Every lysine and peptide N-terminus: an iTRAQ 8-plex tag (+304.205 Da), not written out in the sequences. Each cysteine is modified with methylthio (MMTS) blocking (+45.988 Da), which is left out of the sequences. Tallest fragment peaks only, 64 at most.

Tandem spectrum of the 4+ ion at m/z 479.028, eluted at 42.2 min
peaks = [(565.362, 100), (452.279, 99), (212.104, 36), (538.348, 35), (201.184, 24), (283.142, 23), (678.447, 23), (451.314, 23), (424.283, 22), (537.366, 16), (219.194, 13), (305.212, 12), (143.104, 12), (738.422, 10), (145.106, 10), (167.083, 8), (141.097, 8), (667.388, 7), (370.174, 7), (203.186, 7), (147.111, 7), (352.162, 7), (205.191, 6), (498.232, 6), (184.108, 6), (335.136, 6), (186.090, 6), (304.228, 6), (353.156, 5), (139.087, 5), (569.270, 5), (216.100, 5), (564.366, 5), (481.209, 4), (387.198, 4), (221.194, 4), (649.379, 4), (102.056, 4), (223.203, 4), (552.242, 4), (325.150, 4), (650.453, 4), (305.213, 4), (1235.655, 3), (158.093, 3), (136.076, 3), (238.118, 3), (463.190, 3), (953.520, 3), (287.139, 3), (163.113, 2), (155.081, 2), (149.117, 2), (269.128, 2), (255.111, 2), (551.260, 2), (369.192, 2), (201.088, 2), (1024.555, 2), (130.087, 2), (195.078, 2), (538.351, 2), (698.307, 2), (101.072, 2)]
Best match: FLIPNASQAESK [firm, 99%]
Mods: only the fixed ones
Chemical formula: C72[13C]14H141N21[15N]2O25
Calculated monoisotopic mass: 1912.0879 Da
Share of listed intensity explained: 59%
Organism: Homo sapiens
Measured neutral mass: 1912.083 Da
Order taken from the database: P4-N5, S7-Q8
Peak labels: immonium E 102.056; internal-PN-CO 184.108; internal-AE 201.088; internal-PN 212.104; whole tag 305.212; a1 424.283; y1 451.314; b1 452.279; internal-PNASQ 498.232; a2 537.366; y2 538.351; b2 565.362; internal-PNASQA 569.270; y3-H2O 649.379; a3 650.453; y3 667.388; b3 678.447; y4 738.422; y6 953.520; y7 1024.555; y9 1235.655

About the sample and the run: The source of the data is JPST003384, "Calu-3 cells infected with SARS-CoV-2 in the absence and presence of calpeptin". The sample analysed here came from Homo sapiens. The sample: strain: Calu-3; material: cells. Digestion protease: trypsin. Mass spectrometer: TripleTOF 5600.